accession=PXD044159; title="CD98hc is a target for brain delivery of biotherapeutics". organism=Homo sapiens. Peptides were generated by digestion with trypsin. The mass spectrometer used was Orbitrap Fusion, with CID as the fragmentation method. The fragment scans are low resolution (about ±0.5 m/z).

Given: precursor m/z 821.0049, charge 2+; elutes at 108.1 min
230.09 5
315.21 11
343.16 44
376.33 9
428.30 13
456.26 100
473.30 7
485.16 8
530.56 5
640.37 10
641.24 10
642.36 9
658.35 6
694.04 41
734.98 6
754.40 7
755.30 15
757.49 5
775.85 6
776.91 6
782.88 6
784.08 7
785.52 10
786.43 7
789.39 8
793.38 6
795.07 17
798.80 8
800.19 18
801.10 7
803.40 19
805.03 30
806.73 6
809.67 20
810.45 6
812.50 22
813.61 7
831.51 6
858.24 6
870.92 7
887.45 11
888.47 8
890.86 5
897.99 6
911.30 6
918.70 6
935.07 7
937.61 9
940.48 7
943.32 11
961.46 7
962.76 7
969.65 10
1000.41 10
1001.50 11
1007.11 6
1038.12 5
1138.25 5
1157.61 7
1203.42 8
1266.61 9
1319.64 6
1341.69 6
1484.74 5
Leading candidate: (tmt)-AALGVLGPEVEK(tmt) (65%); alternatively (tmt)-LLSVFMSRTK(tmt) at M+1 (5%)
Observed mass: 1639.995 Da
Marked peaks under the best match: 376.33 y1 | 485.16 b3 | 641.24 b5 | 754.40 b6 | 793.38 b7-18 | 887.45 y6 | 888.47 y6 iso1 | 1000.41 y7